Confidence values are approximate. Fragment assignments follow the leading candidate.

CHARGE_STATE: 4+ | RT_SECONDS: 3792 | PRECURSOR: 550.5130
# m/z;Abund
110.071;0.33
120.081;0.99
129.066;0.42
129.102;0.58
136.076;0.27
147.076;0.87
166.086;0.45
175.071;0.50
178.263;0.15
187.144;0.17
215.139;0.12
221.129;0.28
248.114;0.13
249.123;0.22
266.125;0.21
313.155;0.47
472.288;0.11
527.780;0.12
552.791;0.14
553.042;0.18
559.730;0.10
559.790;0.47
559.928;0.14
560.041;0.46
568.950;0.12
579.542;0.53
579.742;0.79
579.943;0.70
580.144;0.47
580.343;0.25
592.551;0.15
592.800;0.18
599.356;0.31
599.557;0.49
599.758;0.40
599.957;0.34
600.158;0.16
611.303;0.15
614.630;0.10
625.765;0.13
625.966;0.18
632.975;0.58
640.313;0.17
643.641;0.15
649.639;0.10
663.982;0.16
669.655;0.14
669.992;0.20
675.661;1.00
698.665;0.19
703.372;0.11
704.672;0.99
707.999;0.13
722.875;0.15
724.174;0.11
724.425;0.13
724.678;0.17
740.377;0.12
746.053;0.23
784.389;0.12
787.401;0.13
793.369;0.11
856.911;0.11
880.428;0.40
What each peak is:
166.086 y1 +F
313.155 y2 +F
722.875 y12++
787.401 y13++ +E
880.428 y15++ +GE
632.975 y16+++ +H
675.661 y18+++ +GA
704.672 y19+++ +S
175.071 b2 +SS
147.076 a2
266.125 internal GAH
110.071 imm(H)
120.081 imm(F)
Assignment: SSGAHGEEGSARMWKTLTFF [strong, 90%]
Mods: none
Mass error: +0.6 ppm
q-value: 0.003
Source protein: Cytochrome c oxidase subunit 6A1, mitochondrial (COX6A1, P12074)
Taxon: Homo sapiens
Observed mass: 2198.023 Da
Order taken from the database: G3-A4, G6-E7, G9-T18

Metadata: Organism: Homo sapiens. Sample details: material: brain tumor tissue; clinical group: medulloblastoma; extract: HLA class II immunoprecipitation (Tü39 and L243). Proteolytic digestion was not part of the sample preparation. For these measurements the instrument was Orbitrap Fusion Lumos and fragmentation was done by HCD.